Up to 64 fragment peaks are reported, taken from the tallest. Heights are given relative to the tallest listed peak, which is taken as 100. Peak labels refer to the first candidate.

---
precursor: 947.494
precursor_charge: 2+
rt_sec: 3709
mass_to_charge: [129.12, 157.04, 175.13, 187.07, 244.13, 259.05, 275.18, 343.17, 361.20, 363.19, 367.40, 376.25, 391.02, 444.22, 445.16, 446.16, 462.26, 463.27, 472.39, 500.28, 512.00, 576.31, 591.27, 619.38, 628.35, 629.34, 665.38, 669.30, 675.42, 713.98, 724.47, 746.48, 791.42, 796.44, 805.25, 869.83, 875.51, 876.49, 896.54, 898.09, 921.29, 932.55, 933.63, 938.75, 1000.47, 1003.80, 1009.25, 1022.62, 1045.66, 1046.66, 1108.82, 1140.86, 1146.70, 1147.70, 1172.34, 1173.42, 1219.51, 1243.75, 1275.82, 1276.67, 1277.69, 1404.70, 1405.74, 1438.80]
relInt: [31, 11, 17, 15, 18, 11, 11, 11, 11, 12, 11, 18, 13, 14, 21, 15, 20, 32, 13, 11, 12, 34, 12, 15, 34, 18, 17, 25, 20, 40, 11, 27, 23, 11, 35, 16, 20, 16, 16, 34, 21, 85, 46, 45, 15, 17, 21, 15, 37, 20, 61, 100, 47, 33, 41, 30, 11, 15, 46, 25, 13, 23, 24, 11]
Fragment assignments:
* 129.12 = a2
* 157.04 = b2
* 275.18 = y2
* 343.17 = b4
* 376.25 = y3
* 462.26 = a5
* 463.27 = y4
* 576.31 = y5
* 591.27 = a6
* 619.38 = b6
* 675.42 = y6
* 746.48 = y7
* 805.25 = y15^2
* 875.51 = y8
* 898.09 = y17^2
* 932.55 = y9
* 933.63 = y9 M+1
* 938.75 = parent-H2O^2
* 1045.66 = y10
* 1046.66 = y10 M+1
* 1146.70 = y11
* 1147.70 = y11 M+1
* 1219.51 = b12
* 1275.82 = y12
* 1276.67 = y12 M+1
* 1404.70 = y13
* 1405.74 = y13 M+1
Candidates, best first:
* VGEGFEETLGEAVISTKK [0.50]
* VGEGFEETLGEAVLSTKK [0.50]
Measured neutral mass: 1892.973 Da

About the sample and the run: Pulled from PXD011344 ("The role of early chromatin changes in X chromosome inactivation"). Sampled organism(s): Mus musculus. Digested with trypsin. MS/MS on Orbitrap Fusion, fragmentation by HCD. Low-resolution MS/MS; allow 0.5 m/z on fragment masses.